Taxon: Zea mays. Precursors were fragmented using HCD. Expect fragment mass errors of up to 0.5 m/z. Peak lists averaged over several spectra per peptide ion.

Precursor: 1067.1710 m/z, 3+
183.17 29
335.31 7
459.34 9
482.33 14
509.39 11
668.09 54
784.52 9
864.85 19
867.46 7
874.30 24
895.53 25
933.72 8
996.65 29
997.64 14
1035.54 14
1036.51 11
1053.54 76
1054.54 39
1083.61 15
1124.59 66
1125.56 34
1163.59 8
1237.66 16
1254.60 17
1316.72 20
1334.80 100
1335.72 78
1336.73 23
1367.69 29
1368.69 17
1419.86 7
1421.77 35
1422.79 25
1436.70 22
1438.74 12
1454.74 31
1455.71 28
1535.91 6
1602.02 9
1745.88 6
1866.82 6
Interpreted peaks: 335.31 is y3 +TSK | 895.53 is y8 | 996.65 is y9 +T | 1053.54 is y10 +G | 1124.59 is y11 +A | 1237.66 is y12 +L | 1334.80 is y13 +P | 668.09 is y13^2 | 1421.77 is y14 +S | 1745.88 is y17 +PNL | 459.34 is b5 | 1083.61 is b11 | 1254.60 is b13 +GN | 1367.69 is b14 +I | 1454.74 is b15 +S | 933.72 is b19^2 | 1035.54 is y10-18 | 1436.70 is b15-18 | 864.85 is y17-18^2 or y17-17^2 | 997.64 is y9+i | 1054.54 is y10+i | 1125.56 is y11+i | 1335.72 is y13+i | 1368.69 is b14+i | 1422.79 is y14+i | 1455.71 is b15+i
Best match: SSVNASDLGDHGNISPNLSPLAGTSQEDTTSK
Estimated confidence: 90%
Modifications: none
Monoisotopic mass: 3198.4913 Da